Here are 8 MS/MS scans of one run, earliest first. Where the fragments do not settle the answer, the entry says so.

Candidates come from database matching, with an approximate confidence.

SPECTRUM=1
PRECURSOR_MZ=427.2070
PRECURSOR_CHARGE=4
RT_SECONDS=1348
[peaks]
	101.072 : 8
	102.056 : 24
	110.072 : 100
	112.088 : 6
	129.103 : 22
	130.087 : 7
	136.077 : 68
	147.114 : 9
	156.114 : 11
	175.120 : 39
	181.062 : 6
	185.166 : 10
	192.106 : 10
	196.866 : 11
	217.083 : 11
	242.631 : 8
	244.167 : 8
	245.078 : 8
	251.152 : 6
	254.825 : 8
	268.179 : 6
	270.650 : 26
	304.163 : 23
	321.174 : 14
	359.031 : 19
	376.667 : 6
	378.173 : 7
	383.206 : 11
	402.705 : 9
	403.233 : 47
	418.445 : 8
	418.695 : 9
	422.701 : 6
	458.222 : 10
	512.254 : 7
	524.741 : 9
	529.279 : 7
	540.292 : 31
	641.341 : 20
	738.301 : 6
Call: KRDEQDEYTHVER isolated at M+1, very high
Bonds covered: 8 of 12
Peak annotations: 101.072 Q immonium, 102.056 E immonium, 110.072 H immonium, 112.088 R-NH3 immonium, 136.077 Y immonium, 175.120 y1+, 192.106 b3-NH3++, 217.083 internal DE-CO, 245.078 internal DE, 268.179 b2-NH3+, 270.650 y4++, 304.163 y2+, 321.174 y5++, 378.173 b6-NH3++, 383.206 b3-NH3+, 402.705 y6++, 403.233 y3+, 422.701 parent-NH3++++, 458.222 y7-H2O++, 512.254 b4-NH3+, 524.741 y8++, 529.279 b4+, 540.292 y4+, 641.341 y5+

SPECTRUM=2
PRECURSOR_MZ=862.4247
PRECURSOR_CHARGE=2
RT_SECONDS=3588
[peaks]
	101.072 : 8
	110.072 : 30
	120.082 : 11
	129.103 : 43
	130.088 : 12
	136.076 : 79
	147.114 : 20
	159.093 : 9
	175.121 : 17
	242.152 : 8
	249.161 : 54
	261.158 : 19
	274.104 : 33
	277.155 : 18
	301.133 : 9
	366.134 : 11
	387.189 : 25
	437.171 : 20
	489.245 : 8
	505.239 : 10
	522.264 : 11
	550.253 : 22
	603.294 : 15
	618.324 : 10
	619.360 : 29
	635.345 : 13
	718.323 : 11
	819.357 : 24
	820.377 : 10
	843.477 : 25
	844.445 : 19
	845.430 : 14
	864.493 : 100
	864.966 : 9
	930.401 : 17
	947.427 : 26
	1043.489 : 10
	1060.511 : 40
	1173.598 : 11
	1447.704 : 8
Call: LYSDAIIQTDNNNNK isolated at M+1, very high
Bonds covered: 10 of 14
Peak annotations: 101.072 Q immonium, 129.103 y1-H2O+, 130.088 y1-NH3+, 136.076 Y immonium, 147.114 y1+, 242.152 internal IQ, 249.161 a2+, 261.158 y2+, 274.104 internal SDA, 277.155 b2+, 366.134 internal YSD, 387.189 internal SDAI, 437.171 internal YSDA, 489.245 y4+, 522.264 a5+, 550.253 b5+, 603.294 y5+, 718.323 y6+, 819.357 y7+, 930.401 y8-NH3+, 947.427 y8+, 1043.489 y9-NH3+, 1060.511 y9+, 1173.598 y10+

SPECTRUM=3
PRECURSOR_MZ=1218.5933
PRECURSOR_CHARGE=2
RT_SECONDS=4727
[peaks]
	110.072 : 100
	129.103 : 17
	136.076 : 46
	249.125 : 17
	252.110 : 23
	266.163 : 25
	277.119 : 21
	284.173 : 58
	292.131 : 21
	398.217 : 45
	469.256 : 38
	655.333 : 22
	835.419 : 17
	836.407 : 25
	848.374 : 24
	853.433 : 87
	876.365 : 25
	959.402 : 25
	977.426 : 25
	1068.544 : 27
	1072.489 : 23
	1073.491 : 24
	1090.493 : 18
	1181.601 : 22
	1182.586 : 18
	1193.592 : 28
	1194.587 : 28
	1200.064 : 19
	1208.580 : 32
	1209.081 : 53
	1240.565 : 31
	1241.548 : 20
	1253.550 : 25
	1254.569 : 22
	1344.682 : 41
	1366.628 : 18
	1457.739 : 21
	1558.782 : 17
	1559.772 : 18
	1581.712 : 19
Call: EFYQGNHTIYLSQPTWANHK isolated at M+2, very high
Bonds covered: 11 of 19
Peak annotations: 110.072 H immonium, 129.103 y1-H2O+, 136.076 Y immonium, 249.125 a2+, 252.110 internal NH, 266.163 y2-H2O+, 277.119 b2+, 284.173 y2+, 292.131 internal YQ, 398.217 y3+, 469.256 y4+, 655.333 y5+, 835.419 y7-H2O+, 836.407 y7-NH3+, 848.374 a7+, 853.433 y7+, 876.365 b7+, 959.402 b8-H2O+, 977.426 b8+, 1072.489 b9-H2O+, 1073.491 b9-H2O+ 13C, 1090.493 b9+, 1181.601 y10+, 1208.580 parent-H2O++, 1209.081 parent-NH3++, 1253.550 b10+, 1344.682 y11+, 1366.628 b11+, 1457.739 y12+, 1558.782 y13+, 1581.712 b13+

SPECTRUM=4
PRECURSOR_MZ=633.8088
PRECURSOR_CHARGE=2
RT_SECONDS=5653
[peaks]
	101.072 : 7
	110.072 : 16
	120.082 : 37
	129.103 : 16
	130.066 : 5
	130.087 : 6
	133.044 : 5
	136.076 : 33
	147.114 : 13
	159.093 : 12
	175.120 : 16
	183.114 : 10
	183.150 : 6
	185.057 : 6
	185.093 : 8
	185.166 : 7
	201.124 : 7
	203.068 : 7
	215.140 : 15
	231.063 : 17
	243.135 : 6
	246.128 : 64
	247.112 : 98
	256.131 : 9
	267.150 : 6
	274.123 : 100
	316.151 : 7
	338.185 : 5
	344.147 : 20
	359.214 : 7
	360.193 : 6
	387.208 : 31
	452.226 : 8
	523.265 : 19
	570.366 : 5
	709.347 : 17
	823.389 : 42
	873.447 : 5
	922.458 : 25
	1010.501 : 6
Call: DDIVNWANYR isolated at M+1, high
Bonds covered: 8 of 9
Peak annotations: 136.076 Y immonium, 159.093 W immonium, 175.120 y1+, 203.068 a2+, 231.063 b2+, 316.151 a3+, 338.185 y2+, 344.147 b3+, 452.226 y3+, 523.265 y4+, 709.347 y5+, 823.389 y6+, 922.458 y7+

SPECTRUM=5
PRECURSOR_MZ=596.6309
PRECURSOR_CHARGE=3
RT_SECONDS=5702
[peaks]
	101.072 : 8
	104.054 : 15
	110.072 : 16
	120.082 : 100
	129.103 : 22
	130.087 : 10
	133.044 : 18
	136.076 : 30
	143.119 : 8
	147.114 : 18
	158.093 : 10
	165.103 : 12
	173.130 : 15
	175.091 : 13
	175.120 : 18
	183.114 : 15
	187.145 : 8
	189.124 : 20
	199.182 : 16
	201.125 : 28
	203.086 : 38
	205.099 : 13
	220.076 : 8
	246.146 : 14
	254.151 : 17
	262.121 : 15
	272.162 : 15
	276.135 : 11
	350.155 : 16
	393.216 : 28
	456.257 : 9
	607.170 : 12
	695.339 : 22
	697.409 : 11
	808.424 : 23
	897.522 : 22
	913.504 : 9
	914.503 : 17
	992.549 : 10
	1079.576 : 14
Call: C[Carbamidomethyl]SDEDVAISLIQHTAK isolated at M+1, high
Bonds covered: 5 of 15
Peak annotations: 101.072 Q immonium, 110.072 H immonium, 129.103 y1-H2O+, 130.087 y1-NH3+, 133.044 a1+, 147.114 y1+, 201.125 y2-NH3+, 220.076 a2+, 254.151 internal AIS-H2O, 272.162 internal AIS, 456.257 y4+, 607.170 b5+, 697.409 y6+, 897.522 y8+

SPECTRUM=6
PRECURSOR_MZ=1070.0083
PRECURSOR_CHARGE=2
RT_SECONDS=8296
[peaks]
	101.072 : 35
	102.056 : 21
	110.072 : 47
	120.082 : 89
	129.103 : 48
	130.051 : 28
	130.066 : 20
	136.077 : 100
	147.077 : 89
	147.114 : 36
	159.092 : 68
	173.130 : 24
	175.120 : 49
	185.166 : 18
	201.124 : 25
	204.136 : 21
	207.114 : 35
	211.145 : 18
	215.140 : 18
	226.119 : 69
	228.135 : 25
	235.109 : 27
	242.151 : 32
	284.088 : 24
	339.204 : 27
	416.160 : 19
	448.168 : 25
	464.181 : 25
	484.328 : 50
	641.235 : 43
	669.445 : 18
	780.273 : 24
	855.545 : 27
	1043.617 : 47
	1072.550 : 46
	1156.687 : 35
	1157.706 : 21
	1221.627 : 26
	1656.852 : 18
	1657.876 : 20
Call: VIYENGSVDDFPQLLEGDQ isolated at M+1, low
Peak annotations: 101.072 Q immonium, 102.056 E immonium, 120.082 F immonium, 130.051 y1-NH3+, 136.077 Y immonium, 147.077 y1+, 185.166 a2+, 339.204 internal PQL, 448.168 y4+, 464.181 internal YENG

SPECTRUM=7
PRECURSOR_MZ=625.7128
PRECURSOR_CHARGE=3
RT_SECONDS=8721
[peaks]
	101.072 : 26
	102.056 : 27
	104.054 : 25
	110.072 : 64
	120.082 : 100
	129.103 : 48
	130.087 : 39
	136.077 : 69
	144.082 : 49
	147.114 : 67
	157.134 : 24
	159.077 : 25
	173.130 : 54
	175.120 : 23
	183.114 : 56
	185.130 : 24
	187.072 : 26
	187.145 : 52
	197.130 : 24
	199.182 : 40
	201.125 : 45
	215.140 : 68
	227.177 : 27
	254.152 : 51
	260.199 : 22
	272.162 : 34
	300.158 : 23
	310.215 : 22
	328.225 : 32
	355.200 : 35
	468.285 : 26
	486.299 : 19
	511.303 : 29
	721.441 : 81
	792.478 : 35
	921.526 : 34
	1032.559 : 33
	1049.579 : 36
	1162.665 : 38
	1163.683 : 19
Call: ISALTLLIQEAPLHNLK isolated at M+1, very high
Bonds covered: 11 of 16
Peak annotations: 101.072 Q immonium, 102.056 E immonium, 110.072 H immonium, 129.103 y1-H2O+, 130.087 y1-NH3+, 147.114 y1+, 157.134 internal AL-CO, 159.077 internal SA, 173.130 a2+, 183.114 b2-H2O+, 185.130 internal AL, 187.145 internal LT-CO, 197.130 internal LT-H2O, 199.182 internal LL-CO, 201.125 b2+, 215.140 internal LT, 227.177 internal LL, 254.152 b3-H2O+, 260.199 y2+, 272.162 b3+, 310.215 internal LTL-H2O, 328.225 internal LTL, 468.285 b5-H2O+, 486.299 b5+, 511.303 y4+, 721.441 y6+, 792.478 y7+, 921.526 y8+, 1032.559 y9-NH3+, 1049.579 y9+, 1162.665 y10+

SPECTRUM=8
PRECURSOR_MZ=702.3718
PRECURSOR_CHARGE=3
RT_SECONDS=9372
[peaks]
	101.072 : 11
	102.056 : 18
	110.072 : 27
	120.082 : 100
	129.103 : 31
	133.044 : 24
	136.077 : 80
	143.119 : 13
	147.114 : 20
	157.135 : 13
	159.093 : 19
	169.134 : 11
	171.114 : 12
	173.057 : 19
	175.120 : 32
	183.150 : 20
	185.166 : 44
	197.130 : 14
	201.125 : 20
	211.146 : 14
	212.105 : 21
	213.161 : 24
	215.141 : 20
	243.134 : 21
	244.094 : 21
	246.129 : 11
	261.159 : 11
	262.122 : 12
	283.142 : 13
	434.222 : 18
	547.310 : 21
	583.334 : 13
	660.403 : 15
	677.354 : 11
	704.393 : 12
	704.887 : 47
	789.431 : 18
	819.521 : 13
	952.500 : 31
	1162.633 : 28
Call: VIEGFNPNAPIYELLVC[Carbamidomethyl]R isolated at M+1, high
Bonds covered: 8 of 17
Peak annotations: 102.056 E immonium, 120.082 F immonium, 133.044 C(cam) immonium, 136.077 Y immonium, 175.120 y1+, 183.150 internal PI-CO, 185.166 a2+, 211.146 internal PI, 212.105 internal NP, 213.161 b2+, 215.141 internal IE-CO, 243.134 internal IE, 262.122 internal FN, 283.142 internal PNA, 434.222 y3+, 547.310 y4+, 660.403 y5+, 789.431 y6+, 952.500 y7+, 1162.633 y9+

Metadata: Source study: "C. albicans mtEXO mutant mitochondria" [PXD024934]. The sample was taken from Candida albicans. Recorded for this sample: material: isolated mitochondria; extract: FASP trypsin digest. The enzyme used for digestion was trypsin. The fragmentation method was HCD, and the measurements were made on LTQ Orbitrap Elite.